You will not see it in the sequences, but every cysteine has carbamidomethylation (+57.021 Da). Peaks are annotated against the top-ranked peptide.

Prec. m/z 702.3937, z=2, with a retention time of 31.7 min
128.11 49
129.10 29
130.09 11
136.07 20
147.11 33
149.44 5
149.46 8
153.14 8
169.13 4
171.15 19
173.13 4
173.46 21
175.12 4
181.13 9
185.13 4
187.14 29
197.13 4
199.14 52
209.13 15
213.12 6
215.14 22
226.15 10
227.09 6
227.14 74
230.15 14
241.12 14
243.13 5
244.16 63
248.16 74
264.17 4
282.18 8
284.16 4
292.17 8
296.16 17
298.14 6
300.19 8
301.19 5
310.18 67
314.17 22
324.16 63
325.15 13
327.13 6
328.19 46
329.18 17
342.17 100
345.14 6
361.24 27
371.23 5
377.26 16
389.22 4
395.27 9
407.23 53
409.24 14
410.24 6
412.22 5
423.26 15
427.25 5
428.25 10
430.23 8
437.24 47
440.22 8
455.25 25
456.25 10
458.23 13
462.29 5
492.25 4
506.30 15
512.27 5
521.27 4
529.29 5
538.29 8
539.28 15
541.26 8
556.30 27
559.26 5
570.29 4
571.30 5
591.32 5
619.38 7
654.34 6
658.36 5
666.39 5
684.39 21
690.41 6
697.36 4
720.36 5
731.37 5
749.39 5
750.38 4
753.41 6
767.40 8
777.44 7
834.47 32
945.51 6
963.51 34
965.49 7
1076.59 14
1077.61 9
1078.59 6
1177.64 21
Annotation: 147.11 y1; 244.16 y2; 407.23 y3; 506.30 y4; 619.38 y5; 690.41 y6; 777.44 y7; 389.22 y7++; 834.47 y8; 963.51 y9; 1076.59 y10; 1177.64 y11; 227.14 b2; 328.19 b3; 129.10 y1-H2O; 130.09 y1-NH3; 226.15 y2-H2O; 945.51 y9-H2O; 209.13 b2-H2O; 310.18 b3-H2O; 423.26 b4-H2O; 767.40 b8-H2O; 128.11 a1; 199.14 a2; 300.19 a3; 185.13 int. AI; 187.14 int. TI-CO; 197.13 int. TI-H2O; 215.14 int. TI; 243.13 int. IE; 371.23 int. SAIV; 136.07 immonium Y
Plausible peptides:
  [Acetyl]-IATIEGSAIVYPK - 0.85
  other - 0.15
Modifications: acetylation on the N-terminus
Molecular formula: C65H106N14O20
Calculated monoisotopic mass: 1402.7708 Da
Backbone bonds with an ion: 11 of 12
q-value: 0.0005
Species: Fusobacterium nucleatum
Precursor neutral mass: 1402.773 Da
Residues the ladder does not order: I1-A2

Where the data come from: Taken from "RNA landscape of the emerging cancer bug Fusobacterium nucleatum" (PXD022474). The specimen is from Fusobacterium nucleatum subsp. nucleatum ATCC 23726. Conditions of this sample: strain: ATCC 23726. The digesting enzyme was trypsin. The mass spectrometer used was Orbitrap Fusion, with HCD as the fragmentation method.